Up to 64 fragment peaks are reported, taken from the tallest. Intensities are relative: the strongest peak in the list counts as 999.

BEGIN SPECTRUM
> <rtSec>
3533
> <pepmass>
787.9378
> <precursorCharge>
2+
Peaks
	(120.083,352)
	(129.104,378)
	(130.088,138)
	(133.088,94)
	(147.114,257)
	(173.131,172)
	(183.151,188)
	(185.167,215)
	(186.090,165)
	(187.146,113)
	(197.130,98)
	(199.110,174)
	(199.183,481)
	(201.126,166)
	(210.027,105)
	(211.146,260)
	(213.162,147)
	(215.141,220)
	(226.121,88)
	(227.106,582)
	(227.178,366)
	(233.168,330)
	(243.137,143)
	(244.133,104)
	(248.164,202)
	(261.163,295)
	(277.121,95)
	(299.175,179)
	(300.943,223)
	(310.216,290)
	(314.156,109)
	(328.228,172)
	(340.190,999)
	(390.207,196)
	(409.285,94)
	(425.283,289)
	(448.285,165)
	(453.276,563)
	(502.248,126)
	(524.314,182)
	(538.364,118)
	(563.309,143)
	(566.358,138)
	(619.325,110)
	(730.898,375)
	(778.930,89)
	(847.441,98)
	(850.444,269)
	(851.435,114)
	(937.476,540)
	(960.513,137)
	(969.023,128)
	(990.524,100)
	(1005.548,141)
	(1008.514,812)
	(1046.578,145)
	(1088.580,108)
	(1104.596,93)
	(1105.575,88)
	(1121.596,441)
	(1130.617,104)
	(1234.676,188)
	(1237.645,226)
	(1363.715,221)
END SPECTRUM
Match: KDWVELTIENLSK, probability 0.90
Calculated monoisotopic mass: 1573.8352 Da
Matched intensity: 12%
Bonds covered: 3 of 12
Explained peaks:
129.104: y1-H2O
130.088: y1-NH3
147.114: y1
226.121: b2-H2O
227.106: b2-NH3
244.133: b2
778.930: parent-H2O++
1046.578: y9

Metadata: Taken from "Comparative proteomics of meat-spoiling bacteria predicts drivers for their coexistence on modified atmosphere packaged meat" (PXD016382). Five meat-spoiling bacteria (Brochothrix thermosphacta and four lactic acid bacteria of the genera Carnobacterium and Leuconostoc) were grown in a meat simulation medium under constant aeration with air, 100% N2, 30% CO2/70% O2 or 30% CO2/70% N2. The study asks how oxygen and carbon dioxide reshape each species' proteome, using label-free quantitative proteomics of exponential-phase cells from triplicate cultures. The protein sample was treated with trypsin for digestion. Fragmentation by HCD; spectra measured on Q Exactive HF-X.